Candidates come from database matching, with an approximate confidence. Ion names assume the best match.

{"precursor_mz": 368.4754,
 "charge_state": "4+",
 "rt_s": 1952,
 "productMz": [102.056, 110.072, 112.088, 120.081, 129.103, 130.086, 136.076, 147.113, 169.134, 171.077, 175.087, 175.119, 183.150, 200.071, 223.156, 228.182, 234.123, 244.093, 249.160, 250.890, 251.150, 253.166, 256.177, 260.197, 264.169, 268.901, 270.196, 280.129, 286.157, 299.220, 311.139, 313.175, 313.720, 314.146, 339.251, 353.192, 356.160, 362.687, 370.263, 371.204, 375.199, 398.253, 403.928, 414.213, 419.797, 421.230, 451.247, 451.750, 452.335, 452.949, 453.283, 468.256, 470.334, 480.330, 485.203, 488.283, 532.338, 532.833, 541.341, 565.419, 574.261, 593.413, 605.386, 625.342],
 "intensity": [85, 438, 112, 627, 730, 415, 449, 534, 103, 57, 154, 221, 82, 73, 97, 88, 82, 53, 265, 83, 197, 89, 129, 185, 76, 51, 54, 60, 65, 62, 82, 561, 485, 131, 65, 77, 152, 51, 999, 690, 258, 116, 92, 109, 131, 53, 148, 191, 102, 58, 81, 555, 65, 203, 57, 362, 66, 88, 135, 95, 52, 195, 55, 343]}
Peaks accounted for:
* 147.113 = y1 +K
* 260.197 = y2 +L
* 470.334 = y4 +PI
* 313.720 = y5²⁺ +R
* 370.263 = y6²⁺ +I
* 419.797 = y7²⁺ +V
* 541.341 = y9²⁺ +EN
* 605.386 = y10²⁺ +K
* 403.928 = y10³⁺
* 452.949 = y11³⁺ +F
* 129.103 = y1-H2O
* 130.086 = y1-NH3
* 532.338 = y9-H2O²⁺
* 234.123 = a2
* 480.330 = internal IRPI
* 102.056 = immonium E
* 112.088 = immonium R-NH3
* 120.081 = immonium F
* 453.283 = y11³⁺+i
Peptide: NFKENVIRPILK - high
Formula: C68H115N19O17
Explained intensity: 41%
Bonds covered: 9 of 11
Protein: Mitochondrial disaggregase (CLPB, Q9H078)
Neutral mass: 1469.872 Da

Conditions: Organism(s): Homo sapiens. Recorded for this sample: strain: HEK293T; medium: DMEM with 10% fetal calf serum and 2 mM glutamine; method: Q Exactive, HCD, label-free. Digestion protease: trypsin. The fragments were produced by HCD.